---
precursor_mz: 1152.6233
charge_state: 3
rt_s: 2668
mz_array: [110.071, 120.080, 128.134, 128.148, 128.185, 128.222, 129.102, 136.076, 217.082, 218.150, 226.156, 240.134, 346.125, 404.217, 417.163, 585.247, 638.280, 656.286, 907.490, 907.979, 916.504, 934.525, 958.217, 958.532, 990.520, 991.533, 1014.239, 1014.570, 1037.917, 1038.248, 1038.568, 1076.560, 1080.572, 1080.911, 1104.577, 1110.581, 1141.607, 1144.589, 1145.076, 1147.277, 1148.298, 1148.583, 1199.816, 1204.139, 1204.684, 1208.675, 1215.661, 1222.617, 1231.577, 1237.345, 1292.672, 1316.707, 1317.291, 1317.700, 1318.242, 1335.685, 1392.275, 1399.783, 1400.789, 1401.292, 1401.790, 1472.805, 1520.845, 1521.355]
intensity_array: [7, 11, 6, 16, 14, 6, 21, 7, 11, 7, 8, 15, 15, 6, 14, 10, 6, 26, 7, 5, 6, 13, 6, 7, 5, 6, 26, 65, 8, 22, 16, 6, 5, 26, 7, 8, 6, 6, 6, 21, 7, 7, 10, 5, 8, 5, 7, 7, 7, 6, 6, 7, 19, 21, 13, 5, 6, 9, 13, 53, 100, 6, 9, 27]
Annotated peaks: 218.150 is y2; 404.217 is y4; 1204.139 is y21(2+); 1400.789 is y25(2+); 217.082 is b2; 346.125 is b3; 417.163 is b4; 585.247 is b6; 656.286 is b7; 129.102 is y1-H2O; 1392.275 is y25-NH3(2+); 638.280 is b7-H2O
Candidate sequences:
1. SEEAPAAPAPKPDDVVLLEQIRDILQKQADAK (0.90)
Modified residues: none
Calculated mass: 3454.8308 Da
Explained intensity: 16%
Bond coverage: 8 of 31
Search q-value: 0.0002
Organism: Akkermansia muciniphila

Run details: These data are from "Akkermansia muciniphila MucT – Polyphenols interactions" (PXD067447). Organism of origin: Akkermansia muciniphila ATCC BAA-835. Sample details: strain: MucT (ATCC BAA-835); material: cells; medium: basal medium; treatment: vehicle control; time: 21 h. Proteins were cut into peptides with trypsin. Note that the data were acquired on Orbitrap Exploris 480 with HCD fragmentation.